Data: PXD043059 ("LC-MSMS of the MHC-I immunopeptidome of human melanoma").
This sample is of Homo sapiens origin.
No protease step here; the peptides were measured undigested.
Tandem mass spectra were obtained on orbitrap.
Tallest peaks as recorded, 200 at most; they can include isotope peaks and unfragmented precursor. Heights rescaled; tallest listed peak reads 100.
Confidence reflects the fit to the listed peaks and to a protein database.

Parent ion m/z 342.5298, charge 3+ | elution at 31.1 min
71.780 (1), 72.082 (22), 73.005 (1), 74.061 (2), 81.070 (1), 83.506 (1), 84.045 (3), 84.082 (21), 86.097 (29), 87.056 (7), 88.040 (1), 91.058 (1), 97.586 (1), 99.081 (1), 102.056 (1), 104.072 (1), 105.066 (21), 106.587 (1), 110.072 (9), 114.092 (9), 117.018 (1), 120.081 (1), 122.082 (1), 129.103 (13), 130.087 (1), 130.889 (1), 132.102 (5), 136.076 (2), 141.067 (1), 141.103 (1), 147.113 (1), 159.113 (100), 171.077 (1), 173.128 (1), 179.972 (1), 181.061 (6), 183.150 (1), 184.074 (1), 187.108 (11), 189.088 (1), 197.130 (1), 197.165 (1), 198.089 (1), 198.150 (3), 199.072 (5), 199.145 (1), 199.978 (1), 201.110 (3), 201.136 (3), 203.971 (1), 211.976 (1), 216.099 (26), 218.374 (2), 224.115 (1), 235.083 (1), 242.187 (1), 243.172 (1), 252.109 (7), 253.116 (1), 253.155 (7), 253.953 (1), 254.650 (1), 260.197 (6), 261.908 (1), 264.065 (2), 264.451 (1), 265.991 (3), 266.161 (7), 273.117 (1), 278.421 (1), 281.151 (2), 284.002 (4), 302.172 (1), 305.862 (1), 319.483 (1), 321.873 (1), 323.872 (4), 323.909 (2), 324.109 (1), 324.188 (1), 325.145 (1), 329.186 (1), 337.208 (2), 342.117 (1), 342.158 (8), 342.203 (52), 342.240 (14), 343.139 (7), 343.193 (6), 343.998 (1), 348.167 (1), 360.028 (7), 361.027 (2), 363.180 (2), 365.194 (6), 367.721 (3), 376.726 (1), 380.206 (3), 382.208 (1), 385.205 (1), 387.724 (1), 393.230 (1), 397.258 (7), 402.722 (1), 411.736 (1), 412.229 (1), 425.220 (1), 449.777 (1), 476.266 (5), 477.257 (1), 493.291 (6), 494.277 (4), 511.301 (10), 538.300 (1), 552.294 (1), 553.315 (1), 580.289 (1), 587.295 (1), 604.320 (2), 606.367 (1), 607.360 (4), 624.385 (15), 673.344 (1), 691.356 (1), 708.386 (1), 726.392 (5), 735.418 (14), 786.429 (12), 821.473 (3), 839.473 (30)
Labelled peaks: 132.102: y1, 260.197: y2, 397.258: y3, 511.301: y4, 624.385: y5, 376.726: y6(2+), 839.473: y7, 187.108: b2, 114.092: y1-H2O, 242.187: y2-H2O, 243.172: y2-NH3, 493.291: y4-H2O, 494.277: y4-NH3, 607.360: y5-NH3, 735.418: y6-NH3, 821.473: y7-H2O, 159.113: a2, 198.089: int. SQ-H2O, 216.099: int. SQ, 224.115: int. NH-CO, 252.109: int. NH, 266.161: int. HK, 365.194: int. INH, 380.206: int. NHK, 72.082: Imm-V, 84.045: Imm-Q-NH3, 84.082: Imm-K-NH3, 86.097: Imm-L/I, 87.056: Imm-N, 110.072: Imm-H
Best candidate: SVSQINHKL 0.99
PTMs: none | Molecular formula: C44H76N14O14 | Calculated mass: 1024.5665 Da | Share of listed intensity explained: 58% | Taxon: Homo sapiens | Precursor neutral mass: 1024.568 Da